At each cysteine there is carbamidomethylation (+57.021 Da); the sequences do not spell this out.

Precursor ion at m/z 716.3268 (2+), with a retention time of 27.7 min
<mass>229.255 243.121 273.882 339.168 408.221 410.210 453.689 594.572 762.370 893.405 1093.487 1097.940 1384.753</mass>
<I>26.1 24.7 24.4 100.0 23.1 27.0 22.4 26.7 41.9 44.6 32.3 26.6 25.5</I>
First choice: [Gln->pyro-Glu]-QVQAEMGQIDSDK
ID confidence: highly likely, 90%
Not ruled out: none
Modifications: cyclisation to pyroglutamate on the N-terminus | Theoretical neutral mass: 1430.6348 Da | Bonds covered: 4 of 12 | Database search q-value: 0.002 | Measured neutral mass: 1430.639 Da
Explained peaks:
339.168,b3
893.405,y8
762.370,y7
1093.487,y10
410.210,b4

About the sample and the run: Sample conditions: organism: Plasmodium falciparum. Enzyme used for proteolysis: trypsin. Method used for fragmentation: HCD.